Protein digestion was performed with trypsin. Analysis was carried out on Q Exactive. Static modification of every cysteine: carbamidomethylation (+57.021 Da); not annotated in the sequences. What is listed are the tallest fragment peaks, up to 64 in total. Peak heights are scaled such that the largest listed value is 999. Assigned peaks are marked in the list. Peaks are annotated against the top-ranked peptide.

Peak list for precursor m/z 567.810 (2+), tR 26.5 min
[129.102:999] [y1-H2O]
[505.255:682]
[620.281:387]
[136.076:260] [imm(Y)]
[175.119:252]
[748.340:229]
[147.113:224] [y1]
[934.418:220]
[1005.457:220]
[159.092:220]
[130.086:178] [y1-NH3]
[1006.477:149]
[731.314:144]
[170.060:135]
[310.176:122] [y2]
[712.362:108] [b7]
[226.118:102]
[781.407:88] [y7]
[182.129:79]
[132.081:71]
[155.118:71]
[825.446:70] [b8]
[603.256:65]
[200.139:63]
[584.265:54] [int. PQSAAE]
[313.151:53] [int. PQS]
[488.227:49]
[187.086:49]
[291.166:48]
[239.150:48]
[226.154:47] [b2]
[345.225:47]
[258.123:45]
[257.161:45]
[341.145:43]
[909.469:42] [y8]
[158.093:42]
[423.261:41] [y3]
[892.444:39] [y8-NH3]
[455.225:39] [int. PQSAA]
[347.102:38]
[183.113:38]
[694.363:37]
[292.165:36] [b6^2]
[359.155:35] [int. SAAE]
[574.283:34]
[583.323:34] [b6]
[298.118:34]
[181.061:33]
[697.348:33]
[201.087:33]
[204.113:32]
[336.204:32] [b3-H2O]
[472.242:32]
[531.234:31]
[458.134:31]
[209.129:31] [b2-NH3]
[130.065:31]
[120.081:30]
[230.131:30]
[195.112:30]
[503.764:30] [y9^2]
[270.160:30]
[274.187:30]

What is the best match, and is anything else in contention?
{"KPQSAAELYK": "99%"}

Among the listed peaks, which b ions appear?
b2, b6, b7 and b8.

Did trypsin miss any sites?
The peptide contains none.

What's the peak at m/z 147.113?
m/z 147.113 is assigned as y1, that is, the last residue (K), charge 1+.